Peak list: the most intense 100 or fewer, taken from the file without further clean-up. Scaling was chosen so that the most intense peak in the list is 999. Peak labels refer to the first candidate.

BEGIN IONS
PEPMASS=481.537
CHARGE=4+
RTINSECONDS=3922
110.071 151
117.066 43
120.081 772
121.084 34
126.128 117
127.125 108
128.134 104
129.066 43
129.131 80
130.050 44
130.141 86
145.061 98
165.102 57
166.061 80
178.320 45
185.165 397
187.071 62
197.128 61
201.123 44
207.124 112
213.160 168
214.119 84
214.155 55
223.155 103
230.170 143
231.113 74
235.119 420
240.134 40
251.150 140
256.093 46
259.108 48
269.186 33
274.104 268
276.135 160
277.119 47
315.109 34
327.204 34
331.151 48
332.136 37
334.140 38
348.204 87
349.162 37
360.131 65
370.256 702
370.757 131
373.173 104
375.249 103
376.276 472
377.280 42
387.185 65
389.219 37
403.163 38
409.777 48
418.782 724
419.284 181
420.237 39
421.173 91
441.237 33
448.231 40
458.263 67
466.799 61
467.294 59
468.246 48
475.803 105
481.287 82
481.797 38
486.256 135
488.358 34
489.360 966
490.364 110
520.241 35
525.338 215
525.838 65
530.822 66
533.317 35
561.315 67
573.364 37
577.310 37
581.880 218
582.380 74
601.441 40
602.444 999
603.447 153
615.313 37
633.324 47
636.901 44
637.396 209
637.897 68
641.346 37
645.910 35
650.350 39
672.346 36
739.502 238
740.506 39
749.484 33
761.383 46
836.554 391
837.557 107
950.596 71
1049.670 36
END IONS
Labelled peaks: 376.276 y1 +K[TMT6plex]; 489.360 y2 +L; 602.444 y3 +L; 739.502 y4 +H; 370.256 y4²⁺; 836.554 y5 +P; 418.782 y5²⁺; 950.596 y6 +N; 475.803 y6²⁺; 1049.670 y7 +V; 525.338 y7²⁺; 581.880 y8²⁺ +I; 645.910 y9²⁺ +Q; 213.160 b2 +VL; 486.256 b5 +SGE; 633.324 b6 +F; 761.383 b7 +Q; 467.294 y6-NH3²⁺; 573.364 y8-NH3²⁺; 637.396 y9-NH3²⁺; 468.246 b5-H2O; 615.313 b6-H2O; 185.165 a2; 458.263 a5; 117.066 int(SG-CO); 145.061 int(SG); 187.071 int(GE); 201.123 int(LS); 207.124 int(PH-CO); 214.119 int(VN); 223.155 int(HL-CO); 235.119 int(PH); 251.150 int(HL); 256.093 int(SGE-H2O); 259.108 int(EF-H2O); 274.104 int(SGE); 276.135 int(FQ); 277.119 int(EF); 327.204 int(IVN); 334.140 int(GEF); 348.204 int(PHL); 349.162 int(NPH); 387.185 int(LSGE); 389.219 int(FQI); 421.173 int(SGEF); 448.231 int(VNPH); 110.071 Imm-H; 120.081 Imm-F; 230.170 cleaved tag; 126.128 reporter; 127.125 reporter; 128.134 reporter; 129.131 reporter; 130.141 reporter; 121.084 Imm-F iso1; 370.757 y4²⁺ iso1; 377.280 y1 iso1; 419.284 y5²⁺ iso1; 490.364 y2 iso1; 525.838 y7²⁺ iso1; 582.380 y8²⁺ iso1; 603.447 y3 iso1; 637.897 y9-NH3²⁺ iso1; 740.506 y4 iso1; 837.557 y5 iso1
Putative IDs:
- VLSGEFQIVNPHLLK[TMT6plex], probability 0.99
Modifications: a TMT 6/10/11-plex tag on K15
Matched intensity: 86%
Bond coverage: 11 of 14
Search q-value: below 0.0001
Observed mass: 1922.119 Da
Order not shown by the fragments: V1-L2, S3-E5

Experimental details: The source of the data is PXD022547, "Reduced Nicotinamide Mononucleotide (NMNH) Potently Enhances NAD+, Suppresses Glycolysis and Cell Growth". The sample material stems from Homo sapiens. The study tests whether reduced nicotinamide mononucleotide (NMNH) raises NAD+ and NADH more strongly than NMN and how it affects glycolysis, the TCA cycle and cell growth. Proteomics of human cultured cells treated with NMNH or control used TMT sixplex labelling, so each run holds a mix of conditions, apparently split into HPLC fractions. The sample: material: cultured cells. Proteolysis was carried out with trypsin. How were the spectra acquired? On Orbitrap Fusion Lumos, using HCD.